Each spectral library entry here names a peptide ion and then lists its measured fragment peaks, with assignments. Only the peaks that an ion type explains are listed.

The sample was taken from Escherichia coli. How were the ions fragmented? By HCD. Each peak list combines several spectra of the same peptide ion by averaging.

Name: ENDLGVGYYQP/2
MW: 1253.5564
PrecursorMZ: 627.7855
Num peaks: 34
101.071 20 Q immonium
102.055 7 a1
116.071 79 y1
136.076 100 Y immonium
193.097 6 internal GY-28
201.123 2 internal DL-28
214.118 4 internal GVG
221.092 5 internal GY
226.083 9 b2-18
226.118 16 y2-18
227.103 20 y2-17
229.118 3 internal DL
230.077 3 internal ND
244.093 3 b2
244.129 3 y2
286.140 4 internal DLG
292.129 22 internal YQ
341.109 13 b3-18
343.161 5 internal NDL
359.120 7 b3
384.155 5 internal GYY
390.166 4 y3-17
400.182 3 internal NDLG
454.190 5 b4-18
511.214 9 b5-18
512.200 5 b5-17
529.227 3 b5
610.283 3 b6-18
667.305 5 b7-18
668.297 4 b7-18 13C
685.315 4 b7
830.367 2 b8-18
831.356 3 b8-17
848.376 3 b8
Confidence: high, 99%

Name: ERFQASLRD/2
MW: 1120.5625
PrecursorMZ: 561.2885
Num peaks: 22
84.045 10 E-18 immonium
86.097 58 L/I immonium
101.071 9 Q immonium
102.055 9 a1
112.087 11 R-17 immonium
120.081 100 F immonium
134.045 4 y1
269.125 19 b2-17
273.119 18 y2-17
286.151 12 b2
488.256 6 y8-17^2
490.262 11 y4
494.770 24 b8^2
496.768 37 y8^2
552.284 36 precursor-18^2
632.316 6 b5
672.331 4 y6-17
689.357 9 y6
719.348 12 b6
804.436 5 a7
832.432 9 b7
836.427 22 y7
Confidence: high, 99%

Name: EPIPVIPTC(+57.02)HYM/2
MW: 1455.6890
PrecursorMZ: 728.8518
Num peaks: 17
102.055 11 a1
110.071 60 H immonium
136.076 45 Y immonium
199.108 66 a2
209.092 46 b2-18
227.103 39 b2
322.177 10 b3-18
341.128 19 internal PTC(+57.02)-18
359.138 24 internal PTC(+57.02)
450.181 44 y3
461.160 12 internal C(+57.02)HY
496.197 48 internal PTC(+57.02)H
610.211 22 y4
659.260 39 internal PTC(+57.02)HY
808.311 100 y6
921.396 24 y7
1117.518 18 y9
Confidence: high, 99%